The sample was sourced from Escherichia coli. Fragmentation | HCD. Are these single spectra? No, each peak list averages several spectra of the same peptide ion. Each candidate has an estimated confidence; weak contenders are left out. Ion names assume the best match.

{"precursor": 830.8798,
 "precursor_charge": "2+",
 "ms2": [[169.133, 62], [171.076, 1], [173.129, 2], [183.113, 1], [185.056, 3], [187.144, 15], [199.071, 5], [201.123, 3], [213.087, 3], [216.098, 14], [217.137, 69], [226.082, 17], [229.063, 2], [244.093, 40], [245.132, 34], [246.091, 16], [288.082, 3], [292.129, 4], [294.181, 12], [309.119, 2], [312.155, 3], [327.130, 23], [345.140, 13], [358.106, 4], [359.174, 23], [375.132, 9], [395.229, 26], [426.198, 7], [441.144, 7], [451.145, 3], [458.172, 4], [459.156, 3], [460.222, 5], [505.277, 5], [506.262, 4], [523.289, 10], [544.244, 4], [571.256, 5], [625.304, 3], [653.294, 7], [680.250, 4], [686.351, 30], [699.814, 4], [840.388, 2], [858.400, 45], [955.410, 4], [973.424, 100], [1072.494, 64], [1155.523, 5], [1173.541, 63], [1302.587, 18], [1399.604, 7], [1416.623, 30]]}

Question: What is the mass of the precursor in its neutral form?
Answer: Multiplying (m/z − 1.00728) by 2 gives a neutral mass of 1659.745 Da.

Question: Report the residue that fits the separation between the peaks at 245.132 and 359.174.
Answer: Taking the difference yields 114.042, in agreement with asparagine (N), residue mass 114.043.

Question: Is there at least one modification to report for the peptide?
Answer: No, nothing to report.

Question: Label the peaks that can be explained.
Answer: 294.18 (y2 +FK), 395.23 (y3 +T), 523.29 (y4 +Q), 686.35 (y5 +Y), 858.40 (y7 +GD), 973.42 (y8 +D), 1072.49 (y9 +V), 1173.54 (y10 +T), 1302.59 (y11 +E), 1416.62 (y12 +N), 245.13 (b2 +LM), 359.17 (b3 +N), 505.28 (y4-H2O), 506.26 (y4-NH3), 840.39 (y7-H2O), 955.41 (y8-H2O), 1155.52 (y10-H2O), 1399.60 (y12-NH3), 699.81 (y12-H2O^2), 571.26 (b5-H2O), 217.14 (a2), 173.13 (internal TV-CO), 183.11 (internal TV-H2O), 201.12 (internal TV), 216.10 (internal NE-CO), 226.08 (internal NE-H2O), 244.09 (internal NE), 246.09 (internal MN), 288.08 (internal DGD), 292.13 (internal YQ), 327.13 (internal NET-H2O), 345.14 (internal NET), 375.13 (internal MNE), 451.15 (internal DGDY)

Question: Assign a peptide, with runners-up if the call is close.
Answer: LMNETVDGDYQTFK, high, 99%

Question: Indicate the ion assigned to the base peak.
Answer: Ion: y8. m/z: 973.424. Corresponds to the last 8 residues (DGDYQTFK), charge 1+.

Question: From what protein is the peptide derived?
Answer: Pyruvate dehydrogenase E1 component (aceE, P0AFG8), residues 314 to 327.

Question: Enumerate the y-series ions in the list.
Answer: y2, y3, y4, y5, y7, y8, y9, y10, y11 and y12.